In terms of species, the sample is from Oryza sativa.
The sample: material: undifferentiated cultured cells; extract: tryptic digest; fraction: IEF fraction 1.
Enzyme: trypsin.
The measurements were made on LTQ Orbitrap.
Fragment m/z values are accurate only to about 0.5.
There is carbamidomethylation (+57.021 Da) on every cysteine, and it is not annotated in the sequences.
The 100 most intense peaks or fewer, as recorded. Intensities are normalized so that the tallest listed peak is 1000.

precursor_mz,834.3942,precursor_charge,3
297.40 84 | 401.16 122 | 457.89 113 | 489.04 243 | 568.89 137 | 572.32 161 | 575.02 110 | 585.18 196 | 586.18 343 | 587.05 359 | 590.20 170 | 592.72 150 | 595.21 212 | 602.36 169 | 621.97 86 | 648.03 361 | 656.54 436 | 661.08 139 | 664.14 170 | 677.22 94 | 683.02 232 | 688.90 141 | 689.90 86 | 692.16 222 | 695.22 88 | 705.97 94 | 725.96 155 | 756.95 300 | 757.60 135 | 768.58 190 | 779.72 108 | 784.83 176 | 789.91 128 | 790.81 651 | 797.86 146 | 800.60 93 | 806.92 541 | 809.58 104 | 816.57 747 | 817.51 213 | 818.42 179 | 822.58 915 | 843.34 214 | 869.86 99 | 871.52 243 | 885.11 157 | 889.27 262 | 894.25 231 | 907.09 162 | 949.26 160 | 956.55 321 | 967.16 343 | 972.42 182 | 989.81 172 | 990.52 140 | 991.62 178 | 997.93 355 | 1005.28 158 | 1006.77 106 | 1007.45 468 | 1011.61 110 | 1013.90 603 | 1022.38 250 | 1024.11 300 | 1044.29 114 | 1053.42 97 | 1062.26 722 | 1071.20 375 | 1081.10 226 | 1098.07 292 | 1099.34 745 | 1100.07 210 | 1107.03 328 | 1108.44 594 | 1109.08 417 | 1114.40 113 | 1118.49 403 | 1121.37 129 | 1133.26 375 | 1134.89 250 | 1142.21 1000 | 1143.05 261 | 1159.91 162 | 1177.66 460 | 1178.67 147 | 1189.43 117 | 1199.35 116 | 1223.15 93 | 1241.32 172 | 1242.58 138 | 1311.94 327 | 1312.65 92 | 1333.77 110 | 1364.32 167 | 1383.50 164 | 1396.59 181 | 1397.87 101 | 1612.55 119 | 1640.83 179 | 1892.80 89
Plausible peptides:
#1 (+42.01)-ATAGDEQQQQAAAAQTAEVTEAAAK | very high, 99%
Modified residues: acetylation on the N-terminus
Molecular formula: C101H165N31O43
Error: -2.8 ppm
Explained intensity: 42%
Backbone bonds with an ion: 17 of 24
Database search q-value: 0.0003
Order not shown by the fragments: A1-A3, G4-D5, A17-E18, E21-A22
Explained peaks: {"489.04": "y5", "590.20": "y6 +T", "889.27": "y9 +AEV", "990.52": "y10 +T", "1118.49": "y11 +Q", "1189.43": "y12 +A", "595.21": "y12++", "894.25": "y18++", "1022.38": "y20++ +EQ", "1108.44": "y22++ +GD", "587.05": "b6", "843.34": "b8 +QQ", "1099.34": "b10 +QQ", "1241.32": "b12 +AA", "1312.65": "b13 +A", "656.54": "b13++", "1383.50": "b14 +A", "692.16": "b14++", "1612.55": "b16 +QT", "806.92": "b16++", "907.09": "b18++ +AE", "956.55": "b19++ +V", "1007.45": "b20++ +T", "1107.03": "b22++ +EA", "1142.21": "b23++ +A", "1177.66": "b24++ +A", "972.42": "y10-H2O", "648.03": "b13-H2O++", "797.86": "b16-H2O++", "997.93": "b20-H2O++", "1098.07": "b22-H2O++", "1071.20": "b21++ or y21-H2O++"}